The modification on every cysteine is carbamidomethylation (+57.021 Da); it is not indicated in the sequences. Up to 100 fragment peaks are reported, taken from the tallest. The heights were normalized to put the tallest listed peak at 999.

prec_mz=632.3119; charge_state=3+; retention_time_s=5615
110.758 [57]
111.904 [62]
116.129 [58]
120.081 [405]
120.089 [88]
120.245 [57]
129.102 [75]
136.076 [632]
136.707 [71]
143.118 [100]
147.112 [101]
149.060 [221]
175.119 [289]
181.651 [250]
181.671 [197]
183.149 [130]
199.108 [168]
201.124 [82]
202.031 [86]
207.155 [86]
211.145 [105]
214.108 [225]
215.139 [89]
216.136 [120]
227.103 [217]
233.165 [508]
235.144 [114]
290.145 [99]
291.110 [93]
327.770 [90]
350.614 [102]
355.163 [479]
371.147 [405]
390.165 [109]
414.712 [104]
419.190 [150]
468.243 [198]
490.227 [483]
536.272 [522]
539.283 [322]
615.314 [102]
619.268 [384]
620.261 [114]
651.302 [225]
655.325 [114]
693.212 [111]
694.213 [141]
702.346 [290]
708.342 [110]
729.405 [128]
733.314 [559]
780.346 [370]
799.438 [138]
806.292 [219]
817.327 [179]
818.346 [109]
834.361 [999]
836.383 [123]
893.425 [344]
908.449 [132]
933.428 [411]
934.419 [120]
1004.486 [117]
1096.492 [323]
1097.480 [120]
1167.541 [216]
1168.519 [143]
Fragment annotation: 175.119 -> y1, 290.145 -> y2, 419.190 -> y3, 490.227 -> y4, 619.268 -> y5, 733.314 -> y6, 834.361 -> y7, 933.428 -> y8, 1096.492 -> y9, 1167.541 -> y10, 615.314 -> b5, 799.438 -> b7, 817.327 -> y7-NH3, 233.165 -> a2, 199.108 -> int PE-CO, 201.124 -> int VT, 227.103 -> int PE, 355.163 -> int PEQ, 468.243 -> int PEQI, 539.283 -> int PEQIA, 702.346 -> int PEQIAY, 120.081 -> F immonium, 136.076 -> Y immonium
Putative peptide: LFPEQIAYVTNEAEDR (prob. 0.99)
Mods: none | Chemical formula: C84H127N21O29 | Monoisotopic mass: 1893.9109 Da | Precursor error: +1.6 ppm | Share of listed intensity explained: 54% | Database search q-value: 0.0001 | Protein's organism: Mycobacterium tuberculosis | Observed mass: 1893.914 Da

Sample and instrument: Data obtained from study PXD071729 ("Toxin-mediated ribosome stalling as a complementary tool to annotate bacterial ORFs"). The sample material stems from Mycobacterium tuberculosis H37Rv. Protease used: trypsin. Acquired on Orbitrap Eclipse.